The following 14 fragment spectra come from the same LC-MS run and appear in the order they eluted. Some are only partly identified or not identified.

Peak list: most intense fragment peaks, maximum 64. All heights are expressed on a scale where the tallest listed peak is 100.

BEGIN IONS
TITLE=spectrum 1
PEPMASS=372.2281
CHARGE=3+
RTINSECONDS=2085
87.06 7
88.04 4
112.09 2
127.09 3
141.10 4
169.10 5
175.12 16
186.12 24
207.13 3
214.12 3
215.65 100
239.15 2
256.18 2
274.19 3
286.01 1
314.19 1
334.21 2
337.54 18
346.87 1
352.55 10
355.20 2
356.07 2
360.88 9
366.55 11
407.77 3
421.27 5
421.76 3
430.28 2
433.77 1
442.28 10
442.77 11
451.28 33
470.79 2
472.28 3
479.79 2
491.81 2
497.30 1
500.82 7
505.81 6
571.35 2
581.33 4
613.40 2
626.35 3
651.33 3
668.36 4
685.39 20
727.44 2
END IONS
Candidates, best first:
  NVSVK[Trimethyl]DVRR: 0.85
Error: +0.6 ppm
Explained peaks: 215.65 = y3++, 451.28 = y7++, 186.12 = a2, 685.39 = b6, 175.12 = y1, 366.55 = precursor-NH3+++, 442.77 = y7-NH3++, 442.28 = y7-H2O++, 87.06 = a1, 500.82 = y8++, 88.04 = D immonium, 668.36 = b6-NH3, 214.12 = b2, 207.13 = y3-NH3++, 472.28 = internal-SVK[Trimethyl]D, 407.77 = y6++, 334.21 = y8+++, 112.09 = R-NH3 immonium, 491.81 = y8-H2O++, 256.18 = internal-VR, 314.19 = y2-NH3

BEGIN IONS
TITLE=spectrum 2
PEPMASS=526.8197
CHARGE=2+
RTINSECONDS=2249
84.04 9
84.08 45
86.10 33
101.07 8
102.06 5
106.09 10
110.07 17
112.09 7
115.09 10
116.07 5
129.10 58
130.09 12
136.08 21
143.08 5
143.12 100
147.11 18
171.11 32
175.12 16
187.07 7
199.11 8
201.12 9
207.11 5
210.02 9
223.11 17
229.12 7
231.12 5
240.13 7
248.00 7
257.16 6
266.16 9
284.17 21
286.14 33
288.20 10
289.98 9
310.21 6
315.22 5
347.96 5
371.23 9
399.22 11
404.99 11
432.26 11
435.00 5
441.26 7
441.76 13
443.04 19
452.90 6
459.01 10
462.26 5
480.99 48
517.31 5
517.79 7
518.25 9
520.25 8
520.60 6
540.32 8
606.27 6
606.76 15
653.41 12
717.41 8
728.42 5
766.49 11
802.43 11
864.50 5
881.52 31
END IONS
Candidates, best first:
  AVDLIQKHK picked at isotope +1: 0.99
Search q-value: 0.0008
Explained peaks: 143.12 = a2, 129.10 = y1-H2O, 84.08 = K-NH3 immonium, 86.10 = L/I immonium, 286.14 = b3, 171.11 = b2, 881.52 = y7, 284.17 = y2, 147.11 = y1, 110.07 = H immonium, 441.76 = y7++ 13C, 130.09 = y1-NH3, 653.41 = y5, 766.49 = y6, 399.22 = b4, 432.26 = y7-H2O++, 266.16 = y2-H2O, 201.12 = internal-DL-CO, 371.23 = a4, 84.04 = Q-NH3 immonium, 101.07 = Q immonium, 540.32 = y4, 229.12 = internal-DL, 441.26 = y7++, 257.16 = internal-QK, 517.31 = precursor-H2O++

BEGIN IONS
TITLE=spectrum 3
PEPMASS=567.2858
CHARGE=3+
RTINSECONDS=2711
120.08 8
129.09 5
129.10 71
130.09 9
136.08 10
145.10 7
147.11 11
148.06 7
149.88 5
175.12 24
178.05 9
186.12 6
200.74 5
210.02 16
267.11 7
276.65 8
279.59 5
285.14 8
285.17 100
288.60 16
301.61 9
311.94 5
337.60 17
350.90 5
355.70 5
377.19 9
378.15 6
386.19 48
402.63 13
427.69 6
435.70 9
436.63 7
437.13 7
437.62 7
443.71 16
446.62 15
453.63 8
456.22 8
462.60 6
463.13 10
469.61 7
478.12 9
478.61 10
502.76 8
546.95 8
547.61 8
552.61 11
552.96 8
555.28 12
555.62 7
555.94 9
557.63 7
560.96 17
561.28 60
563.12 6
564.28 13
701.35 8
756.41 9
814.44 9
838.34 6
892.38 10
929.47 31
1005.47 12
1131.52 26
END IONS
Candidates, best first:
  STLRDQIN[Deamidated]SDHRTR: 0.85
Error: -2.5 ppm
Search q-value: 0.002
Explained peaks: 285.17 = y4++, 561.28 = precursor-H2O+++, 386.19 = y6++, 929.47 = b8, 1131.52 = b10, 175.12 = y1, 443.71 = y7++, 564.28 = y9++, 555.28 = b5-H2O, 377.19 = y6-H2O++, 814.44 = b7, 701.35 = b6, 276.65 = y4-NH3++

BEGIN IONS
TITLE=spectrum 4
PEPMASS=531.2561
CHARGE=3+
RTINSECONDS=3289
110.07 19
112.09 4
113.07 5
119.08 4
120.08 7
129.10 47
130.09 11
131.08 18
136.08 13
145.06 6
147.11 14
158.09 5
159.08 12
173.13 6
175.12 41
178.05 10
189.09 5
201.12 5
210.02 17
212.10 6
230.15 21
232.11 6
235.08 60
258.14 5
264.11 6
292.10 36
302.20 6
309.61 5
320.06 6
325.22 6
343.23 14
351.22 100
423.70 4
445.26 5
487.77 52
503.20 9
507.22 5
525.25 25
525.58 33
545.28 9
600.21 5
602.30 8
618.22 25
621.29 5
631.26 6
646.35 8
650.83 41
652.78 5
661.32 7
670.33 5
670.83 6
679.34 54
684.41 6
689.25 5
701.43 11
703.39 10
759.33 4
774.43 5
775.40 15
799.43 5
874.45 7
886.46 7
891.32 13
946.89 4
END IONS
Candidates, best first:
  HN[Ammonia-loss]GPNDASDGTVRLR: 0.75
Explained peaks: 351.22 = y6++, 235.08 = b2, 679.34 = y13++, 487.77 = y9++, 650.83 = y12++, 175.12 = y1, 292.10 = b3, 525.58 = precursor-NH3+++, 525.25 = precursor-H2O+++, 618.22 = b6, 110.07 = H immonium, 131.08 = internal-AS-CO, 891.32 = b9, 159.08 = internal-AS, 701.43 = y6, 503.20 = b5, 545.28 = y10++, 602.30 = y11++, 886.46 = y8-NH3, 684.41 = y6-NH3, 264.11 = a3, 212.10 = internal-PN, 670.83 = y13-NH3++, 173.13 = internal-TV-CO, 689.25 = b7, 670.33 = y13-H2O++, 201.12 = internal-TV, 158.09 = y1-NH3, 652.78 = b13++, 600.21 = b6-H2O, 258.14 = internal-GTV, 309.61 = b6++, 112.09 = R-NH3 immonium

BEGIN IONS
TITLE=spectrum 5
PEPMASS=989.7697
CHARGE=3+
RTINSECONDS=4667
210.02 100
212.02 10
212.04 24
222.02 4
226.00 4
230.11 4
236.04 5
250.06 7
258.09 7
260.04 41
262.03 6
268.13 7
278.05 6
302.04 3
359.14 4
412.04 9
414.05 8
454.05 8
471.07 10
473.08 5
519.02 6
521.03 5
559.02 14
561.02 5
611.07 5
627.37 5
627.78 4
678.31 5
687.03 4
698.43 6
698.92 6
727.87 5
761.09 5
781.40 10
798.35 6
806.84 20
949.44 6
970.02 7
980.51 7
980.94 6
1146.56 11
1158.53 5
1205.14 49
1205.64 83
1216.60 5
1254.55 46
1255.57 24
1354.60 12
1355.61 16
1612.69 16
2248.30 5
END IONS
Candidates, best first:
  MKSSSSVTTSETQPC[Carbamidomethyl]TPSSSDYSDLQR picked at isotope +1: 0.60
Explained peaks: 1254.55 = y11, 806.84 = y14++, 1612.69 = y14, 1355.61 = y12, 1354.60 = b13, 781.40 = y6, 798.35 = y14-NH3++, 678.31 = y12++, 627.78 = y11++, 359.14 = internal-PC[Carbamidomethyl]T

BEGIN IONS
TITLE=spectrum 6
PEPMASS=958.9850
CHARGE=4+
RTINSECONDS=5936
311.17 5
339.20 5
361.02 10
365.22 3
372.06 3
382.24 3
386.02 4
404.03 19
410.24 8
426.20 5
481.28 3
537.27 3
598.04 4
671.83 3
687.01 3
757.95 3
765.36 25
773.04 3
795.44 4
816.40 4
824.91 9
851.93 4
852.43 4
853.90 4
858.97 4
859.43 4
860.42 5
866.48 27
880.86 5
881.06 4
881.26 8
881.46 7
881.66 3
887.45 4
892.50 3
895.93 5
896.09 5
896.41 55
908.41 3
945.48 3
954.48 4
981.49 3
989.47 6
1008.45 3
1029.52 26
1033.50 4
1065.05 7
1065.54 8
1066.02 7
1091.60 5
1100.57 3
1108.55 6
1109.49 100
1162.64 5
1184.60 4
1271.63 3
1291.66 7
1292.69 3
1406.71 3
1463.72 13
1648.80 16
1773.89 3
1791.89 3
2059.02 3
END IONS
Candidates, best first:
  ALQRPSAAAPQAEN[Deamidated]GPAAAPAVAAPAATEAPKMSNADFAK picked at isotope +2: 0.90
Explained peaks: 866.48 = b9, 1029.52 = y21++, 1648.80 = y16, 1463.72 = b15, 824.91 = y16++, 410.24 = internal-PAVAA, 1291.66 = b13, 1065.05 = y22++, 1108.55 = y10, 860.42 = y17++, 311.17 = internal-AAAP, 339.20 = internal-APAV, 895.93 = y18++, 426.20 = internal-PQAE, 1091.60 = b11, 1162.64 = b12, 852.43 = b18++ 13C, 795.44 = b8, 816.40 = b17++, 1184.60 = y25++, 887.45 = b19++, 851.93 = b18++, 1406.71 = b14, 365.22 = y3, 1100.57 = y23++, 945.48 = y19++, 1773.89 = b19

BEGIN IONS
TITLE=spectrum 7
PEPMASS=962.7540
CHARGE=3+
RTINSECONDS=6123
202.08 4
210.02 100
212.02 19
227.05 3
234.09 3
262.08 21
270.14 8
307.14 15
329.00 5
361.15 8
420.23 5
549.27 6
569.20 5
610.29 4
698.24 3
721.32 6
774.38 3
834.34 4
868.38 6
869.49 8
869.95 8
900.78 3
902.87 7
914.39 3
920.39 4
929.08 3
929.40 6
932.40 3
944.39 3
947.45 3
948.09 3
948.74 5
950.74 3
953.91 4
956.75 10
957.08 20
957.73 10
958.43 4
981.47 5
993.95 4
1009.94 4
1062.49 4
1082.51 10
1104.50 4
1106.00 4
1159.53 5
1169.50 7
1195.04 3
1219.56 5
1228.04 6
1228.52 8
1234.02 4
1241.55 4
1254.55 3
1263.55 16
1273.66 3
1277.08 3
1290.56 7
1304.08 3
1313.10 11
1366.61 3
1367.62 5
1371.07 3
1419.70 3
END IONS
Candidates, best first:
  TC[Carbamidomethyl]VADESHAGC[Carbamidomethyl]EKSLHTLFGDELC[Carbamidomethyl]K, carrying a sodium ion in place of a proton (+21.982 Da) at an undetermined site: 0.90
Explained peaks: 262.08 = b2, 957.08 = precursor-NH3+++, 1263.55 = y22++, 307.14 = y2, 1313.10 = y23++, 1082.51 = y9, 956.75 = precursor-H2O+++, 361.15 = b3, 1169.50 = b21++, 1290.56 = b23++, 902.87 = b16++, 549.27 = y4, 868.38 = y7, 721.32 = y6, 1228.04 = y21++, 420.23 = y3, 981.47 = y8, 1219.56 = y10, 1234.02 = b22++, 1009.94 = b18++, 1106.00 = y19++, 834.34 = b15++, 958.43 = y16++, 993.95 = y17++, 1062.49 = y18++, 610.29 = y10++, 234.09 = a2, 1419.70 = y12, 929.08 = y24+++, 1254.55 = y22-H2O++, 1304.08 = y23-H2O++, 944.39 = b17-H2O++

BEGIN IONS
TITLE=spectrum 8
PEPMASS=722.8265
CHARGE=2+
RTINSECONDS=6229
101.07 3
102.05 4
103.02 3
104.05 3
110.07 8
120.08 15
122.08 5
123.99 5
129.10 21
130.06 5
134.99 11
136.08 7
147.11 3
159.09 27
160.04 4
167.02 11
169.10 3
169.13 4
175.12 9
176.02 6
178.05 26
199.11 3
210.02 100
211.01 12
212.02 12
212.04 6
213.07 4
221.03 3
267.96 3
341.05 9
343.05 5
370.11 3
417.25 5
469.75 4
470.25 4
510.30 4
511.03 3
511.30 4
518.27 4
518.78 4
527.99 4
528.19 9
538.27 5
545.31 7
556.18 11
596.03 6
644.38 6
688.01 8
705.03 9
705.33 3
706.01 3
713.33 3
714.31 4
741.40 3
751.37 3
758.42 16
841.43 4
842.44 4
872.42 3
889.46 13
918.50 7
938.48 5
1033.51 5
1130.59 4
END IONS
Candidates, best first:
  C[Pyro-carbamidomethyl]PEWMNVQNKR: 0.70
Explained peaks: 159.09 = W immonium, 758.42 = y6, 889.46 = y7, 556.18 = b4, 528.19 = a4, 175.12 = y1, 545.31 = y4, 644.38 = y5, 538.27 = y8++, 417.25 = y3, 102.05 = E immonium, 213.07 = a2, 714.31 = precursor-NH3++, 741.40 = y6-NH3, 370.11 = b3, 104.05 = M immonium, 101.07 = Q immonium

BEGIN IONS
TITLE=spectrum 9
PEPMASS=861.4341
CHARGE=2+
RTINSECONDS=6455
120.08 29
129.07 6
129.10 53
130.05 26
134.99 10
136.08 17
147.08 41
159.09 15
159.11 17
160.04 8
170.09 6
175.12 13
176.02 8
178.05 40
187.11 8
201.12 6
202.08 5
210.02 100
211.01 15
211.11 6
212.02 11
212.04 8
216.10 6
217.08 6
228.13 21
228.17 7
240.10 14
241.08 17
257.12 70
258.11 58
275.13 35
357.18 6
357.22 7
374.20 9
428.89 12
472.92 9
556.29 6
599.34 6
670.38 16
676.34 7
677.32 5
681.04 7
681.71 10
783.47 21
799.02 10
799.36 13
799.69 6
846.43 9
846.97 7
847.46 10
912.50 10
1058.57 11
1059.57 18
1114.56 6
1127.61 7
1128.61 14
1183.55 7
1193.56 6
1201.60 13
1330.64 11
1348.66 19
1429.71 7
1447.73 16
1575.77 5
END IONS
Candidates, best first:
  VKEIEAIESDSFVQQ: 0.99
Error: +1.0 ppm
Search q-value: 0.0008
Termini: one end was not made by the enzyme
Explained peaks: 257.12 = y2-H2O, 258.11 = y2-NH3, 147.08 = y1, 275.13 = y2, 120.08 = F immonium, 130.05 = y1-NH3, 783.47 = b7, 1348.66 = b12, 1447.73 = b13, 670.38 = b6, 1201.60 = b11, 1330.64 = b12-H2O, 912.50 = b8, 374.20 = y3, 228.17 = b2, 1429.71 = b13-H2O, 357.22 = b3, 357.18 = y3-NH3, 1114.56 = b10, 599.34 = b5, 129.07 = y1-H2O, 1575.77 = b14

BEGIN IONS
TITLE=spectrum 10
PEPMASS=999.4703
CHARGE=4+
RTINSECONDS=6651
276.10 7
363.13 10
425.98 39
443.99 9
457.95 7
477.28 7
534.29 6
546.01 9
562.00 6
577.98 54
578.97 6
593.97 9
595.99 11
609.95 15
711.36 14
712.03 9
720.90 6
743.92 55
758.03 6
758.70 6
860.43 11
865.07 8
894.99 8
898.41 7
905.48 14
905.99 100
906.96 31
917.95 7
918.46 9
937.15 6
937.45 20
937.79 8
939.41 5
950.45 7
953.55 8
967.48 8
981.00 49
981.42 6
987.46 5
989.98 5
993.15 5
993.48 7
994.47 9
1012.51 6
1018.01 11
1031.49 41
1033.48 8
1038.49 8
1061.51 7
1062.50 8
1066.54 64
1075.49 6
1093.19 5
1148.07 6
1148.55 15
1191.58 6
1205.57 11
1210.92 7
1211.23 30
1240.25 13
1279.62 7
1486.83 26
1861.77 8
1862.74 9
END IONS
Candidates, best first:
  SGMSPEQSRFQSDSSSYPTVDSNSLLGQSRLETAESK picked at isotope +2: 0.55
Explained peaks: 1066.54 = y20++, 711.36 = y20+++, 1018.01 = y19++, 363.13 = b4, 994.47 = precursor-H2O++++, 967.48 = y18++, 1861.77 = b17, 917.95 = y17++, 276.10 = b3, 1191.58 = y22++, 1148.07 = y21++

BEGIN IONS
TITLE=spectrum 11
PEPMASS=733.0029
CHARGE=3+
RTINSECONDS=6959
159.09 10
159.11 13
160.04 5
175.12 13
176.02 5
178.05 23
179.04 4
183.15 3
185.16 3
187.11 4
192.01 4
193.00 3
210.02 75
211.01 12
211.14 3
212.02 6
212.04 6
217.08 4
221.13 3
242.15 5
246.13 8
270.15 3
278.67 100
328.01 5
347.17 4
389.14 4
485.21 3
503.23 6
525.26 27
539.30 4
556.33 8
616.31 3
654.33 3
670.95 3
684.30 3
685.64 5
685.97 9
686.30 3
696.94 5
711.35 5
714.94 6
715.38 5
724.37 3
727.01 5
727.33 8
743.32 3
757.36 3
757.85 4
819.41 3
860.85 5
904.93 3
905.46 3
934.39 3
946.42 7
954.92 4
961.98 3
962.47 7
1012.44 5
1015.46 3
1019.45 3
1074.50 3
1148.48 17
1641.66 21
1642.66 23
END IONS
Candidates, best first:
  AAFGISDSYVDGSSFDPQRR, carrying a sodium ion in place of a proton (+21.982 Da) at an undetermined site: 0.40
Explained peaks: 278.67 = y4++, 525.26 = y9++, 1642.66 = b16 13C, 1641.66 = b16, 1148.48 = b11, 175.12 = y1, 556.33 = y4, 860.85 = y15-NH3++, 539.30 = y4-NH3, 347.17 = b4, 757.85 = y13++ 13C, 270.15 = y4-NH3++, 757.36 = y13++, 1019.45 = y18-NH3++, 654.33 = y5-NH3, 905.46 = y7, 934.39 = b9

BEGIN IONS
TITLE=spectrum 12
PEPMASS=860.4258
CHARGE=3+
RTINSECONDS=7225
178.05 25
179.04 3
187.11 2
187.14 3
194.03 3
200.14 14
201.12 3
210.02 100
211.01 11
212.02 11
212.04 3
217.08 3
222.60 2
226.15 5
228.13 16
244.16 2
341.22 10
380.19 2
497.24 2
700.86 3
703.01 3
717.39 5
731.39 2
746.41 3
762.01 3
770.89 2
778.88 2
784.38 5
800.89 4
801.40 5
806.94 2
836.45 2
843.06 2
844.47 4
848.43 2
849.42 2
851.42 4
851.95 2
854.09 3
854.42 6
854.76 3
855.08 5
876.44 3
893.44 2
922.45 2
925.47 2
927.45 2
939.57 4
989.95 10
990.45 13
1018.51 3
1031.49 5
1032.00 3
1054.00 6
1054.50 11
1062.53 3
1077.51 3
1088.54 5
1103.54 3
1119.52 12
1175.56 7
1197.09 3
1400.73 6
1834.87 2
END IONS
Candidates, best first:
  NLIMKGTEMC[Carbamidomethyl]PKSEDVWLEAAR picked at isotope +1: 0.90
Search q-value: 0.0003
Explained peaks: 228.13 = b2, 200.14 = a2, 990.45 = y17++ 13C, 1119.52 = y19++, 1054.50 = y18++ 13C, 341.22 = b3, 989.95 = y17++, 1175.56 = y10, 1400.73 = y12, 1054.00 = y18++, 854.42 = precursor-NH3+++, 1088.54 = y9, 784.38 = y20+++, 844.47 = y7, 700.86 = y12++, 1018.51 = b9, 854.09 = precursor-H2O+++

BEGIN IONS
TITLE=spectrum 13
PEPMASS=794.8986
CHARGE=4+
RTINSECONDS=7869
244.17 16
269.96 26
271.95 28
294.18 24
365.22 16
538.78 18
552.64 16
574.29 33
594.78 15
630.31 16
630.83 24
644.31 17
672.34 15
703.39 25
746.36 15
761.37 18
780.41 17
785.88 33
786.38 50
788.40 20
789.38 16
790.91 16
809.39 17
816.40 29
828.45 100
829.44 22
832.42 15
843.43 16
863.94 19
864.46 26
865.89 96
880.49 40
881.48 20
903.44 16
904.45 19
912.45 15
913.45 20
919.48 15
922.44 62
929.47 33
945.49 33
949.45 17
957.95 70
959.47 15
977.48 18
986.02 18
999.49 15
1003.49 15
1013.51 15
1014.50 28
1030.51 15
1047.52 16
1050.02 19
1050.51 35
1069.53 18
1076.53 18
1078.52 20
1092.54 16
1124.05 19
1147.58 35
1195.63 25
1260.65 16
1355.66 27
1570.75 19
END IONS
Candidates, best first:
  TTKQEPMLFALAIC[Carbamidomethyl]SQC[Carbamidomethyl]SDISTKQAAFK picked at isotope +2: 0.90
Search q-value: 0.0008
Explained peaks: 865.89 = y15++, 957.95 = y17++, 922.44 = y16++, 786.38 = y14++ 13C, 880.49 = y8, 1147.58 = b10, 1050.51 = y19++ 13C, 785.88 = y14++, 574.29 = b10++, 929.47 = b8, 816.40 = b7, 1014.50 = y18++, 1355.66 = y12, 1195.63 = y11, 294.18 = y2, 630.83 = b11++, 788.40 = a7, 913.45 = b8-NH3 13C, 1570.75 = y14, 1050.02 = y19++, 1076.53 = b9, 538.78 = b9++, 949.45 = y17-NH3++, 365.22 = y3, 1260.65 = b11, 912.45 = b8-NH3

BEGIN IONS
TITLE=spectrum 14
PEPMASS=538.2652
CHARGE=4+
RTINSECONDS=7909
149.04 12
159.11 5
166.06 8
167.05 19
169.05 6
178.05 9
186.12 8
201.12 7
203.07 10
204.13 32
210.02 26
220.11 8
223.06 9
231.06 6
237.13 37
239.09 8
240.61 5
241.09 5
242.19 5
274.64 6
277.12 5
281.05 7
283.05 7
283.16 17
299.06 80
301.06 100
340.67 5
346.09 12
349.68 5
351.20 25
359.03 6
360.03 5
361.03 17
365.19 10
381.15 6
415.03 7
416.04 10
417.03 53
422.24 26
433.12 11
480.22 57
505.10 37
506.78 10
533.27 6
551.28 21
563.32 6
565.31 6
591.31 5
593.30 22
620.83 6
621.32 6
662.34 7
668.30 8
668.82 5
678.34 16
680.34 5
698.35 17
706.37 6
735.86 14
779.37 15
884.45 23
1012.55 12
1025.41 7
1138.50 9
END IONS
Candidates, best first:
  VHQDLSDDDIKSVFEAFGK: 0.99
Error: -0.5 ppm
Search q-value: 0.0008
Termini: one end was not made by the enzyme
Explained peaks: 480.22 = b4, 237.13 = b2, 204.13 = y2, 422.24 = y4, 351.20 = y3, 884.45 = y8, 593.30 = b5, 551.28 = y5, 698.35 = y6, 678.34 = y12++, 779.37 = y14++, 735.86 = y13++, 1012.55 = y9, 346.09 = internal-DDD, 433.12 = internal-SDDD, 365.19 = b3, 506.78 = y9++, 203.07 = internal-SD, 1138.50 = b10, 186.12 = y2-H2O, 201.12 = internal-LS, 1025.41 = b9, 381.15 = internal-HQD, 533.27 = y5-H2O, 563.32 = y10++, 231.06 = internal-DD, 565.31 = a5, 620.83 = y11++, 340.67 = b6++, 240.61 = b4++, 242.19 = internal-IK, 277.12 = internal-FE, 349.68 = y6++, 680.34 = b6

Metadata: Species in the dataset: Homo sapiens and Mus musculus. The sample was digested using trypsin. Measurements were performed with Q Exactive as the instrument.